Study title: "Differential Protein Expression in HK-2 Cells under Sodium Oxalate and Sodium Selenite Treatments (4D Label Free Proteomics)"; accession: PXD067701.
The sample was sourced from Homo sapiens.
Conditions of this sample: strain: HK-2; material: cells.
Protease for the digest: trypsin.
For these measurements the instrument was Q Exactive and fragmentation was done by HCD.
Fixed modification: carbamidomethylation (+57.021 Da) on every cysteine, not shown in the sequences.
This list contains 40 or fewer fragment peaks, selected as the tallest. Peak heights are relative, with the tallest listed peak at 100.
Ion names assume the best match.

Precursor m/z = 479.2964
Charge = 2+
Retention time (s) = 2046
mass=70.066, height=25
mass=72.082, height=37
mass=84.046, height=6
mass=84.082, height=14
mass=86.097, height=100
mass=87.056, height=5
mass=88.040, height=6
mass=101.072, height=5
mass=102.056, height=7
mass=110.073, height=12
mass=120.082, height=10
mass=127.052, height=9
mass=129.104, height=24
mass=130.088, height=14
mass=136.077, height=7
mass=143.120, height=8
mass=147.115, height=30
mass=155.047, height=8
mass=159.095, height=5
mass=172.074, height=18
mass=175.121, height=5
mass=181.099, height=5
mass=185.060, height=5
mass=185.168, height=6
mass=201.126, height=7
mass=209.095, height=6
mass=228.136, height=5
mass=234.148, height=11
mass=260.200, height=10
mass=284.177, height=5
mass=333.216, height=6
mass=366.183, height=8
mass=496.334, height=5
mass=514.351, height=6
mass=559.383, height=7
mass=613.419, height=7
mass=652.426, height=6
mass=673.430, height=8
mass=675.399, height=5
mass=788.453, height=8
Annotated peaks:
- 147.115: y1 +K
- 234.148: y2 +S
- 333.216: y3 +V
- 559.383: y5 +IL
- 673.430: y6 +N
- 172.074: b2 +GN
- 129.104: y1-18
- 130.088: y1-17
- 155.047: b2-17
- 228.136: NL internal
- 72.082: Imm-V
- 84.082: Imm-K-17
- 86.097: Imm-L/I
- 87.056: Imm-N
Call: GNLNILVSK
Estimated confidence: firm, 99%
Formula: C42H76N12O13 | Theoretical neutral mass: 956.5655 Da | Precursor mass error: +13.3 ppm | Backbone bonds with an ion: 6 of 8 | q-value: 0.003 | Species: Homo sapiens | Order not shown by the fragments: G1-N2